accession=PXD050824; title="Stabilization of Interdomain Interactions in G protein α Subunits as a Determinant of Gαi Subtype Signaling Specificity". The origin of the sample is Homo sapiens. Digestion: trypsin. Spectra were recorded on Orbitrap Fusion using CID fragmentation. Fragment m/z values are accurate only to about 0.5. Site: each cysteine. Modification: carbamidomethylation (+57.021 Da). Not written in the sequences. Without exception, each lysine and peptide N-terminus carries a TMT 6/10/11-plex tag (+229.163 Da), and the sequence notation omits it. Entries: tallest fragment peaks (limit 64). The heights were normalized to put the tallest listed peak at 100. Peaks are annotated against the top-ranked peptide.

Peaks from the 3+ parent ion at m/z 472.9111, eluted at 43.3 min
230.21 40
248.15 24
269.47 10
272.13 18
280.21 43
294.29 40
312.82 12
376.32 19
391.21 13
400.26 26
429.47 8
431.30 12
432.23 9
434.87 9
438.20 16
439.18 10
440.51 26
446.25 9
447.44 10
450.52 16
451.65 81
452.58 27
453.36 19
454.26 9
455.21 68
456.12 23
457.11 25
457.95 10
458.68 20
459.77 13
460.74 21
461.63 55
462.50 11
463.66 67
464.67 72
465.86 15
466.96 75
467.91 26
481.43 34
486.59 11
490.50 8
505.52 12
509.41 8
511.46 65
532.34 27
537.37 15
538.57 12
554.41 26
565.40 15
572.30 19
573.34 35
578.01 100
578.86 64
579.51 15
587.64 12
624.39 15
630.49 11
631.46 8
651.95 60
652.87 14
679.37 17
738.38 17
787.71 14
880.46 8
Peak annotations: 272.13 y2+ | 312.82 y5++ | 400.26 y3+ | 466.96 precursor-H2O+++ | 509.41 b7++ | 532.34 b3+ | 537.37 y4+ | 573.34 b8++ | 624.39 y5+ | 679.37 b4+ | 738.38 y6+ | 880.46 b6+
Candidates, best first:
  TNSFNSHQPR | highly likely
Molecular formula: C57[13C]4H94N19[15N]O19; Calculated monoisotopic mass: 1415.7109 Da; Error: +0.4 ppm; Intensity explained: 17%; Cleavages seen: 6 of 9; From protein: Serine/threonine-protein kinase LATS2 (LATS2, Q9NRM7); Position in protein: 406-415; Protein's organism: Homo sapiens; Neutral mass: 1415.711 Da; Order taken from the database: T1-S3, P9-R10